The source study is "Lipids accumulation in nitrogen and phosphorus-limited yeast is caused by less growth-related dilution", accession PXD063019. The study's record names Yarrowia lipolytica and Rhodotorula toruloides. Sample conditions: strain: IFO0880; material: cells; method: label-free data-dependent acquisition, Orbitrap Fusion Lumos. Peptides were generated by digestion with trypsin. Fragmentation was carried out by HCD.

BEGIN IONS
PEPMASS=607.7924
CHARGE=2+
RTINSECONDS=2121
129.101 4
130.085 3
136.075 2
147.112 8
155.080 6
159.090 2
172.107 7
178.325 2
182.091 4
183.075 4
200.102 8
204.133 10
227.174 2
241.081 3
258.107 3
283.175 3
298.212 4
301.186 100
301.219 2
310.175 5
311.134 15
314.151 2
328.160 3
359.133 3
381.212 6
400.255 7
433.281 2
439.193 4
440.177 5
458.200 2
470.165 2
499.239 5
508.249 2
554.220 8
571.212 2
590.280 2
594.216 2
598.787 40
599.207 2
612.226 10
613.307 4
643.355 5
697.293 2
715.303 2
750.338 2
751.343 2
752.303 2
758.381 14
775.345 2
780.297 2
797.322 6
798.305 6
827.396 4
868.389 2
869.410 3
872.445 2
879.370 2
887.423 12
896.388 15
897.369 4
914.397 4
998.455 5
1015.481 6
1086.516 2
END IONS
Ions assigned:
ion	m/z
y1 +K	147.112
y2 +G	204.133
y3 +P	301.186
y4 +V	400.255
y6 +GW	643.355
y7 +D	758.381
y8 +E	887.423
y9 +Q	1015.481
y9(2+)	508.249
y10 +A	1086.516
b2 +QA	200.102
b3 +Q	328.160
b8	914.397
y1-18	129.101
y1-17	130.085
y3-18	283.175
y8-18	869.410
y9-17	998.455
y9-18(2+)	499.239
b2-18	182.091
b2-17	183.075
b3-17	311.134
b4-18	439.193
b4-17	440.177
b5-18	554.220
b6-17	612.226
b7-18	797.322
b7-17	798.305
b8-18	896.388
b8-17	897.369
a2	172.107
p-18(2+)	598.787
PG internal	155.080
QE internal	258.107
DGW internal	359.133
DGWV internal	458.200
immonium W	159.090
Candidates: {"QAQEDGWVPGK": "99%"}
Modifications: none
Formula: C53H79N15O18
Matched intensity: 84%
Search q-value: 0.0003
Precursor neutral mass: 1213.570 Da
Residues whose order the peaks leave open: G6-W7